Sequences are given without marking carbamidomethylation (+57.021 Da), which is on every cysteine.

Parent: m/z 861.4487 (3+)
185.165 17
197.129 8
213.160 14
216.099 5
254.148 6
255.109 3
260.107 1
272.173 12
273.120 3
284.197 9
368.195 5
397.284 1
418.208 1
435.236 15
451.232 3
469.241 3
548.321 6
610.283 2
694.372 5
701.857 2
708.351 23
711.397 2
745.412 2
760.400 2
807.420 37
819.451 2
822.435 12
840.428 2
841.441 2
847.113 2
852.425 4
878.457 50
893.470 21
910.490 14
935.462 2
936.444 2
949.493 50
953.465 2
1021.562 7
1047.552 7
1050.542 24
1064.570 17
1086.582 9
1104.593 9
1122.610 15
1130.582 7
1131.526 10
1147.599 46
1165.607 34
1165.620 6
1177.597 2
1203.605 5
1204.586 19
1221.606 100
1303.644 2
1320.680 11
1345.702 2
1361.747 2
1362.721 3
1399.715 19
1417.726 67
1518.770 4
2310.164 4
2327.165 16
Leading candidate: no peptide assigned

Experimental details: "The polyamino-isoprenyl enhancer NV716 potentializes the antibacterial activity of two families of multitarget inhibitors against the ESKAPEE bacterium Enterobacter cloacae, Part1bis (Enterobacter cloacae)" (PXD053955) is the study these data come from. The biological source of the sample is Enterobacter cloacae. Proteins were subjected to digestion with trypsin. The instrument was Q Exactive Plus. Peaks come from MaxQuant's processed lists, in which most multiply charged fragments are given as 1+.